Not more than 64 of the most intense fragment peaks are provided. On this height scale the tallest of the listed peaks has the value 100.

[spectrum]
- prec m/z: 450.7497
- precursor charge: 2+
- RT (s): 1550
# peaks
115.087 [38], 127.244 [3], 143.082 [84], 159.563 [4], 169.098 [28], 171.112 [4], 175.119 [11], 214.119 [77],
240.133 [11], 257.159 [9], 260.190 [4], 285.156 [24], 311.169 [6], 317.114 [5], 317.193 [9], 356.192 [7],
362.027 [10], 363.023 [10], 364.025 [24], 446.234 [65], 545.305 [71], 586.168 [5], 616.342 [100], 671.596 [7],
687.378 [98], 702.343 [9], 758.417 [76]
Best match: (+43.01)-VAAAVEAAR 99%
Mods: carbamylation on the N-terminus
Mass error: +2.6 ppm
Cleavages seen: 7 of 8
Source protein: Aldehyde dehydrogenase family 16 member A1 (ALDH16A1, Q8IZ83)
Location: 79-87
Stretches of unproven order: none
Marked peaks: {"a(1)+": 115.09, "b(1)+": 143.08, "internal-AV": 171.11, "y(1)+": 175.12, "b(2)+": 214.12, "a(3)+": 257.16, "b(3)+": 285.16, "y(3)+": 317.19, "b(4)+": 356.19, "y(4)+": 446.23, "y(5)+": 545.31, "y(6)+": 616.34, "y(7)+": 687.38, "y(8)+": 758.42}

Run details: The sample under study is from Homo sapiens. The technique used to fragment the peptides was HCD.